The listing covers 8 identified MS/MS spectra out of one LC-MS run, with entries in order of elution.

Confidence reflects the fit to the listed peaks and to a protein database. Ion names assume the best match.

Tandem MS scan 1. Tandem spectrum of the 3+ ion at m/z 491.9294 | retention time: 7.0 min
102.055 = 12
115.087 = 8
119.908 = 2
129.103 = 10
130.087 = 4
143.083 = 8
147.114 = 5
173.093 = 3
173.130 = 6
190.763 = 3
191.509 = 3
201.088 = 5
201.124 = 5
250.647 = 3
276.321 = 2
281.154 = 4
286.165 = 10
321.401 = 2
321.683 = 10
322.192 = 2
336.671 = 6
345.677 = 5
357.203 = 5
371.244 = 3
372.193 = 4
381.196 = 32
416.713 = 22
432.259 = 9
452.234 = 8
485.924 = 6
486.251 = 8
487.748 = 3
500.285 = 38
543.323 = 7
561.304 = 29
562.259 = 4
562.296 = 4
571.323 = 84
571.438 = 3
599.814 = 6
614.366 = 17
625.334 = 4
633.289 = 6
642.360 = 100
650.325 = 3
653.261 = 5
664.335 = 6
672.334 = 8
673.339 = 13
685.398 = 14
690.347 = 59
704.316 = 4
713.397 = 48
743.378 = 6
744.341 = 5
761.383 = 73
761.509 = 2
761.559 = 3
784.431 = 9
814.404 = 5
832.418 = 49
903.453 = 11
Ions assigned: 102.06 [immonium E] | 115.09 [internal AA-CO] | 129.10 [y(1)-H2O] | 130.09 [y(1)-NH3] | 143.08 [internal AA] | 147.11 [y(1)] | 173.09 [internal EA-CO] | 201.09 [internal EA] | 250.65 [b(4)(2+)] | 281.15 [y(4)(2+)] | 286.17 [b(5)(2+)] | 321.68 [b(6)(2+)] | 336.67 [y(5)-H2O(2+)] | 345.68 [y(5)(2+)] | 357.20 [b(7)(2+)] | 371.24 [b(3)] | 372.19 [y(6)-H2O(2+)] | 381.20 [y(6)(2+)] | 416.71 [y(7)(2+)] | 432.26 [y(3)] | 452.23 [y(8)(2+)] | 485.92 [prec-H2O(3+)] | 486.25 [prec-NH3(3+)] | 487.75 [y(9)(2+)] | 500.29 [b(4)] | 561.30 [y(4)] | 571.32 [b(5)] | 599.81 [b(11)(2+)] | 614.37 [a(6)] | 625.33 [b(6)-NH3] | 642.36 [b(6)] | 650.33 [y(12)-H2O(2+)] | 664.34 [b(12)(2+)] | 672.33 [y(5)-H2O] | 685.40 [a(7)] | 690.35 [y(5)] | 713.40 [b(7)] | 743.38 [y(6)-H2O] | 761.38 [y(6)] | 784.43 [b(8)] | 814.40 [y(7)-H2O] | 832.42 [y(7)] | 903.45 [y(8)]
Plausible peptides:
- RLTEAAAAEEREK [confident]
Neutral mass: 1472.766 Da
Order not shown by the fragments: R1-T3

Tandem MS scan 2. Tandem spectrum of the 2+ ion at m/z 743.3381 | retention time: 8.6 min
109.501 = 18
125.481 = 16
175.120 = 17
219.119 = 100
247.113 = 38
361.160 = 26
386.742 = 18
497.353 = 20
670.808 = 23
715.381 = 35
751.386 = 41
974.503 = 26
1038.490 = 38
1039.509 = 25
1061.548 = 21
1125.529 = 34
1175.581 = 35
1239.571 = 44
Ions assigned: 175.12 [y(1)] | 219.12 [a(2)] | 247.11 [b(2)] | 361.16 [b(3)] | 751.39 [y(7)] | 974.50 [y(10)-CH4SO] | 1038.49 [y(10)] | 1125.53 [y(11)] | 1175.58 [y(12)-CH4SO] | 1239.57 [y(12)]
Plausible peptides:
- M(ox)VNSGTEATM(ox)SAVR [probable]
Neutral mass: 1484.662 Da
Order not shown by the fragments: M1-V2, G5-E7, A8-V13

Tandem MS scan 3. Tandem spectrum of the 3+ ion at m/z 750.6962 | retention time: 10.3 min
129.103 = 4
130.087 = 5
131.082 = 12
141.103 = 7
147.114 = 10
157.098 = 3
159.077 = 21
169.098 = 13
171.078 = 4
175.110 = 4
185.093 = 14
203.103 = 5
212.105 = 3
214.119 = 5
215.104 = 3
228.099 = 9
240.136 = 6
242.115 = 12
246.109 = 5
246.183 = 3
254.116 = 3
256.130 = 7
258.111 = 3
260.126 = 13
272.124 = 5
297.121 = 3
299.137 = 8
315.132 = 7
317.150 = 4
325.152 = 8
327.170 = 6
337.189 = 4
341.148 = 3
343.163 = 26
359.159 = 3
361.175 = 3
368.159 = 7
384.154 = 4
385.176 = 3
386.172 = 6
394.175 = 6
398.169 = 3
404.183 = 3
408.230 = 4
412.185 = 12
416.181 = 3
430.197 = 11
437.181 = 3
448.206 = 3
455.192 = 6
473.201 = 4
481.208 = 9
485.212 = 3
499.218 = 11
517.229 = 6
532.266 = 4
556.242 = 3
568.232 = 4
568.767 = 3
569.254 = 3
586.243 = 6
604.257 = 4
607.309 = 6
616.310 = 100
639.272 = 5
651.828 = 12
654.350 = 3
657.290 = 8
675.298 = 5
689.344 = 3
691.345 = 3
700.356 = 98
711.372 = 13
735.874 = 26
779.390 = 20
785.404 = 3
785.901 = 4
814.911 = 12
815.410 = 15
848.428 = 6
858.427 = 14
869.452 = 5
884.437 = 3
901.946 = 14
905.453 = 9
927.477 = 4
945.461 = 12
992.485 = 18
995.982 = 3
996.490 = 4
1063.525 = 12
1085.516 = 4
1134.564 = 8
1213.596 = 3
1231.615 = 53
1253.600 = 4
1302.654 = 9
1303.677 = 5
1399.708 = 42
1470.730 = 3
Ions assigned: 129.10 [y(1)-H2O] | 130.09 [y(1)-NH3] | 131.08 [a(2)] | 141.10 [internal AP-CO] | 147.11 [y(1)] | 159.08 [b(2)] | 169.10 [internal AP] | 175.11 [internal TT-CO] | 185.09 [internal TT-H2O] | 203.10 [internal TT] | 228.10 [internal SSA-H2O] | 240.14 [internal APA] | 242.12 [b(3)-H2O] | 246.11 [internal SSA] | 246.18 [y(2)] | 256.13 [internal SAP] | 260.13 [b(3)] | 317.15 [internal SASA] | 327.17 [internal ASAP] | 337.19 [internal APAP] | 343.16 [b(4)-H2O] | 361.18 [b(4)] | 430.20 [b(5)-H2O] | 448.21 [b(5)] | 517.23 [b(6)-H2O] | 532.27 [y(11)(2+)] | 604.26 [b(7)-H2O] | 607.31 [y(13)-H2O(2+)] | 616.31 [y(13)(2+)] | 651.83 [y(14)(2+)] | 654.35 [y(6)] | 675.30 [b(8)-H2O] | 691.35 [y(15)-H2O(2+)] | 700.36 [y(15)(2+)] | 711.37 [y(7)] | 735.87 [y(16)(2+)] | 779.39 [y(17)(2+)] | 814.91 [y(18)(2+)] | 815.41 [y(18)(2+) isotope] | 848.43 [y(8)] | 858.43 [y(19)(2+)] | 901.95 [y(20)(2+)] | 905.45 [y(9)] | 945.46 [y(21)(2+)] | 992.49 [y(10)] | 995.98 [y(22)(2+)] | 996.49 [y(22)(2+) isotope] | 1063.53 [y(11)] | 1134.56 [y(12)] | 1213.60 [y(13)-H2O] | 1231.62 [y(13)] | 1302.65 [y(14)] | 1399.71 [y(15)] | 1470.73 [y(16)]
Plausible peptides:
- SATTSSSASAPAPAASGHGGSYTVK [confident]
Neutral mass: 2249.067 Da
Order not shown by the fragments: S1-A2, G20-T23

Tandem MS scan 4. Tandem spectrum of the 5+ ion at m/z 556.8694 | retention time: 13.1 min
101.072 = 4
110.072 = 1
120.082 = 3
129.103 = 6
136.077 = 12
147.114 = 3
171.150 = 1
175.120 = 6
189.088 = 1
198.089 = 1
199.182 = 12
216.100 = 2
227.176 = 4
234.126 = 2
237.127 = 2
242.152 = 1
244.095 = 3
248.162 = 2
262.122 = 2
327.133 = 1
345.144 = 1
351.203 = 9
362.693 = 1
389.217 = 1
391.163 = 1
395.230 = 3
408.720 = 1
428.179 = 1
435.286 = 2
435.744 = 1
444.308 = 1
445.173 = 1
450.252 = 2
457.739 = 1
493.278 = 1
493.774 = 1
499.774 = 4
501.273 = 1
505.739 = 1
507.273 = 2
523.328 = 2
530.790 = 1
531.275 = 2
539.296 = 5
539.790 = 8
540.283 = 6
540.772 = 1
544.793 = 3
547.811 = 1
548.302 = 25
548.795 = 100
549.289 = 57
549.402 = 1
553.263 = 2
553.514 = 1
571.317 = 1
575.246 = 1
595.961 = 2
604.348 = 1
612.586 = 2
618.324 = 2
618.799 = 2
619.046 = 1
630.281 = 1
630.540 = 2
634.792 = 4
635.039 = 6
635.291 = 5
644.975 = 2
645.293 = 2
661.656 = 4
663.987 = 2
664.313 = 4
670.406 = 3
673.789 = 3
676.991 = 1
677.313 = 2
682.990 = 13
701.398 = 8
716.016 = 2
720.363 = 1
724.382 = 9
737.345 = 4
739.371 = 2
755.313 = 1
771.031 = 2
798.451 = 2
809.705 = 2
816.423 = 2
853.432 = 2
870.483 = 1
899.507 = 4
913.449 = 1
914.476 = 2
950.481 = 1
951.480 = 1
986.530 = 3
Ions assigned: 101.07 [immonium Q] | 110.07 [immonium H] | 120.08 [immonium F] | 136.08 [immonium Y] | 175.12 [y(1)] | 199.18 [a(2)] | 227.18 [b(2)] | 327.13 [internal QDT-H2O] | 345.14 [internal QDT] | 351.20 [y(6)(2+)] | 389.22 [y(3)] | 408.72 [y(7)(2+)] | 501.27 [y(9)(2+)] | 544.79 [y(10)(2+)] | 553.26 [prec-H2O(5+)] | 571.32 [b(5)] | 595.96 [y(18)(3+)] | 604.35 [y(5)] | 618.32 [y(11)(2+)] | 644.98 [y(19)(3+)] | 663.99 [y(20)(3+)] | 682.99 [y(21)(3+)] | 701.40 [y(6)] | 737.35 [y(22)(3+)] | 739.37 [y(15)(2+)] | 771.03 [y(23)(3+)] | 816.42 [y(7)]
Plausible peptides:
- IIQDTYGGM(ox)GNHGGGAFSGKDPSKVDR [confident]
Neutral mass: 2779.311 Da
Order not shown by the fragments: Q3-D4, G10-H12, G13-A16, G19-K20, S23-K24, V25-D26
Another precursor seems to contribute: QSTQFKFTK (2+, m/z 557.80): 147.11 [y(1)] | 216.10 [b(2)] | 248.16 [y(2)] | 395.23 [y(3)] | 523.33 [y(4)] | 798.45 [y(6)] | 899.51 [y(7)] | 986.53 [y(8)]

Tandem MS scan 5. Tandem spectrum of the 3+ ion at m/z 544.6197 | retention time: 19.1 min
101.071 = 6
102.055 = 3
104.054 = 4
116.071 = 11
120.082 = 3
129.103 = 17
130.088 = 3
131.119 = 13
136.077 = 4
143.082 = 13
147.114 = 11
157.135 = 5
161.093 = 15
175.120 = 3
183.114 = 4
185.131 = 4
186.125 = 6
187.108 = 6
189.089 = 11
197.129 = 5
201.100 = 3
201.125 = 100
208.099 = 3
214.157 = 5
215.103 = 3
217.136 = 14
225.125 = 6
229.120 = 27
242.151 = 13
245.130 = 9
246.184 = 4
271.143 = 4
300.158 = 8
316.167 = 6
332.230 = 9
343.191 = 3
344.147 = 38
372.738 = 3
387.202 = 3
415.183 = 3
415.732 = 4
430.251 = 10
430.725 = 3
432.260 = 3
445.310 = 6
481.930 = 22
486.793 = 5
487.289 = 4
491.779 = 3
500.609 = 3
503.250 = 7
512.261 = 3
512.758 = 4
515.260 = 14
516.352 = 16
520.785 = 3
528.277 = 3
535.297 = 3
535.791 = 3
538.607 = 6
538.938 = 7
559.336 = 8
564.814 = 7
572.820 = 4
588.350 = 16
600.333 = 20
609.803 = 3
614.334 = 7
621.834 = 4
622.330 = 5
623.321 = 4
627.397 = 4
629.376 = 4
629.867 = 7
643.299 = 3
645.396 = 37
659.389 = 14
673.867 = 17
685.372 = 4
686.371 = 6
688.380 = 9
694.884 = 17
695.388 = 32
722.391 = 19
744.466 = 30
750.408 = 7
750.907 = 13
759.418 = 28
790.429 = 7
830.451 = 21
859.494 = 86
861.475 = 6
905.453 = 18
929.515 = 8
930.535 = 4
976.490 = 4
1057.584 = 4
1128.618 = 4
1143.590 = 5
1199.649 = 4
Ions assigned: 101.07 [immonium Q] | 102.06 [immonium E] | 120.08 [immonium F] | 129.10 [y(1)-H2O] | 130.09 [y(1)-NH3] | 147.11 [y(1)] | 161.09 [a(2)] | 189.09 [b(2)] | 242.15 [internal VAA] | 271.14 [internal AAQ] | 316.17 [internal PFA] | 387.20 [internal PFAA] | 415.73 [y(8)(2+)] | 481.93 [y(14)(3+)] | 520.79 [y(10)-NH3(2+)] | 559.34 [y(5)] | 564.81 [y(11)(2+)] | 600.33 [y(12)(2+)] | 614.33 [internal PFAAQV] | 673.87 [y(13)(2+)] | 688.38 [y(6)] | 722.39 [y(14)(2+)] | 759.42 [y(7)] | 830.45 [y(8)] | 929.52 [y(9)] | 1057.58 [y(10)] | 1128.62 [y(11)] | 1199.65 [y(12)]
Plausible peptides:
- STPFAAQVAAENAARK [probable]
Neutral mass: 1630.837 Da
Order not shown by the fragments: S1-T2, N12-R15

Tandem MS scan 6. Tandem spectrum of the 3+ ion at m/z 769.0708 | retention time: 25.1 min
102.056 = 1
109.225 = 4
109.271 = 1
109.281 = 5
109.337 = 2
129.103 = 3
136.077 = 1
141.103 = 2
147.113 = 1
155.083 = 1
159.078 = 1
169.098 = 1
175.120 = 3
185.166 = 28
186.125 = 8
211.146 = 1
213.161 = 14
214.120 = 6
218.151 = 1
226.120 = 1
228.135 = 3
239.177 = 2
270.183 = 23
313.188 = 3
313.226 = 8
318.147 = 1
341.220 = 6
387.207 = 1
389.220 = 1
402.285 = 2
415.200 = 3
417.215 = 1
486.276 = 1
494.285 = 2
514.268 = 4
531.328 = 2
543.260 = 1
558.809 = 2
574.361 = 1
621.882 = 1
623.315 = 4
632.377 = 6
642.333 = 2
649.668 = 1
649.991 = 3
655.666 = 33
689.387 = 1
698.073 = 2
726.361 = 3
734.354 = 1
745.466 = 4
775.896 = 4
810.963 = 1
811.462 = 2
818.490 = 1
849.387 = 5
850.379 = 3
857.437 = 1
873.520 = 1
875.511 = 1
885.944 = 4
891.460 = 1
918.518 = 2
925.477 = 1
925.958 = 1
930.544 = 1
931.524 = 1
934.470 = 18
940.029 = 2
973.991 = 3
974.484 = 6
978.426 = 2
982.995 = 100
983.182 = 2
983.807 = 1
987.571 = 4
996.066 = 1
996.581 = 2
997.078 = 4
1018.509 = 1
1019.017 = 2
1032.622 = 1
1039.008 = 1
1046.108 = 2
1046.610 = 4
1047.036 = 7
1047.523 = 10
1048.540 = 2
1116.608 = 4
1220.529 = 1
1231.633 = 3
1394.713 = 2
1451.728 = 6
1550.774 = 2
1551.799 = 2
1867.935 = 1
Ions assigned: 102.06 [immonium E] | 136.08 [immonium Y] | 141.10 [internal AP-CO] | 155.08 [internal PG] | 169.10 [internal AP] | 175.12 [y(1)] | 185.17 [a(2)] | 213.16 [b(2)] | 226.12 [internal GAP] | 228.14 [internal VGA] | 270.18 [b(3)] | 313.23 [a(4)] | 318.15 [internal PGY] | 341.22 [b(4)] | 402.29 [y(3)] | 415.20 [internal PPGY] | 417.22 [internal PGYV] | 494.29 [y(9)(2+)] | 514.27 [internal PPGYV] | 531.33 [y(4)] | 558.81 [y(10)(2+)] | 632.38 [y(5)] | 726.36 [y(13)(2+)] | 745.47 [y(6)] | 775.90 [y(14)(2+)] | 857.44 [y(15)(2+)] | 873.52 [y(7)] | 885.94 [y(16)(2+)] | 925.96 [y(17)-NH3(2+)] | 930.54 [y(8)] | 934.47 [y(17)(2+)] | 973.99 [y(18)-H2O(2+)] | 974.48 [y(18)-NH3(2+)] | 983.00 [y(18)(2+)] | 987.57 [y(9)] | 1018.51 [y(19)(2+)] | 1019.02 [y(19)(2+) isotope] | 1047.04 [y(20)(2+)] | 1116.61 [y(10)] | 1231.63 [y(11)] | 1394.71 [y(12)] | 1451.73 [y(13)] | 1867.94 [y(17)]
Plausible peptides:
- LVGAPPGYVGYDEGGQLTEKVR [confident]
Neutral mass: 2304.191 Da
Order not shown by the fragments: L1-V2, K20-V21

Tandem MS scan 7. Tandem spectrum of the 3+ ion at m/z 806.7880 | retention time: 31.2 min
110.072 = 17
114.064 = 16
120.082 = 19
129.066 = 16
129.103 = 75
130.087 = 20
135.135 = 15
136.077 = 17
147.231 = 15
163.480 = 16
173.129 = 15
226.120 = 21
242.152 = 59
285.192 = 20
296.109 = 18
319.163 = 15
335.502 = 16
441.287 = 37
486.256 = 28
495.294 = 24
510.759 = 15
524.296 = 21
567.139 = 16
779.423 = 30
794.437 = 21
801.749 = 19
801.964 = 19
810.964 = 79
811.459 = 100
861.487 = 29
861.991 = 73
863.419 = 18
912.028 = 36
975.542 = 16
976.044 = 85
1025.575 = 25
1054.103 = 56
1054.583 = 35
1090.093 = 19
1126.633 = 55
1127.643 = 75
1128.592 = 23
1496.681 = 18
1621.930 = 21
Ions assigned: 129.07 [b(2)] | 129.10 [y(1)-H2O] | 130.09 [y(1)-NH3] | 242.15 [b(3)] | 319.16 [y(3)] | 495.29 [internal PQGIV] | 801.96 [y(16)-H2O(2+)] | 810.96 [y(16)(2+)] | 811.46 [y(16)(2+) isotope] | 861.49 [y(17)(2+)] | 975.54 [y(19)(2+)] | 1126.63 [y(11)] | 1127.64 [y(11) isotope]
Plausible peptides:
- AGLAGVEVTPQGIVPGDRIIGVDGK [probable]
Neutral mass: 2417.342 Da
Order not shown by the fragments: A1-G2, A4-V6, E7-V8, P10-V14, P15-V22, D23-K25

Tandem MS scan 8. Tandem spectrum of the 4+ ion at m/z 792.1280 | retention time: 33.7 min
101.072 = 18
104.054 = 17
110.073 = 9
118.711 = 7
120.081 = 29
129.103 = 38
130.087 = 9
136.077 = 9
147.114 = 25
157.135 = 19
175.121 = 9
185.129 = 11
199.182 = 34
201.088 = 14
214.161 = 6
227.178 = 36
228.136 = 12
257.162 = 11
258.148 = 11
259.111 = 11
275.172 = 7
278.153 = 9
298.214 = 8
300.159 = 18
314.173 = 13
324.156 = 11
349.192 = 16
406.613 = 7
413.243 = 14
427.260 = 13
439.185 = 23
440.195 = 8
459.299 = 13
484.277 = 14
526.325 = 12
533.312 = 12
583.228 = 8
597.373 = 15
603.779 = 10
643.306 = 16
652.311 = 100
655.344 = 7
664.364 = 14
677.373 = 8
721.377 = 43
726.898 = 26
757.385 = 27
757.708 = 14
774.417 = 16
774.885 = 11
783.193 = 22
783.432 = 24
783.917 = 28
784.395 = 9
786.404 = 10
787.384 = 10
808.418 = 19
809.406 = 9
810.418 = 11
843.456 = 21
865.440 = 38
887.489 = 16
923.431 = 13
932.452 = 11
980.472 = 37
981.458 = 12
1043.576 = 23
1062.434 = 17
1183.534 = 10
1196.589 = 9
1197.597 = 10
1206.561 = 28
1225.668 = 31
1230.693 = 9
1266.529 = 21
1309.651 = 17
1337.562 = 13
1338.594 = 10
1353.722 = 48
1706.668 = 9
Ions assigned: 104.05 [immonium M] | 110.07 [immonium H] | 120.08 [immonium F] | 129.10 [y(1)-H2O] | 130.09 [y(1)-NH3] | 136.08 [immonium Y] | 147.11 [y(1)] | 157.14 [internal LA-CO] | 185.13 [internal LA] | 199.18 [a(2)] | 201.09 [internal AE] | 227.18 [b(2)] | 228.14 [internal VAG] | 278.15 [y(2)] | 298.21 [b(3)] | 300.16 [internal AEV] | 314.17 [internal LAE] | 324.16 [internal PPE] | 349.19 [y(3)] | 413.24 [internal LAEV] | 427.26 [b(4)] | 439.19 [internal PPED] | 526.33 [b(5)] | 533.31 [y(5)] | 597.37 [b(6)] | 603.78 [y(12)(2+)] | 643.31 [y(13)-H2O(2+)] | 652.31 [y(13)(2+)] | 664.36 [y(6)] | 721.38 [y(7)] | 783.43 [b(8)-H2O] | 808.42 [y(8)] | 865.44 [y(9)] | 980.47 [y(10)] | 1206.56 [y(12)]
Plausible peptides:
- ILAEVAGFGASGDAYHMTAPPEDGSGMALAMK [probable]
Neutral mass: 3164.483 Da
Order not shown by the fragments: G7-A19, P21-E22, A28-L29

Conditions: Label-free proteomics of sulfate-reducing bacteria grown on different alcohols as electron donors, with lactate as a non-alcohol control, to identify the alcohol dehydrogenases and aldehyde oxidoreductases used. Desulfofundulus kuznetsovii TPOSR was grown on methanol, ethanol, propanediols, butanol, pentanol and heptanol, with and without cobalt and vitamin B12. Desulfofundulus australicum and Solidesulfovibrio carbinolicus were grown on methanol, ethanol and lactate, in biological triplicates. Experimental condition: material: cells; genotype: wild type; treatment: electron donor: ethanol; dose: 20 mM; medium: sulfate basal medium with cobalt and vitamin B12; time: mid-exponential phase. Protease: trypsin. Acquisition details: instrument Orbitrap Exploris 480, fragmentation HCD.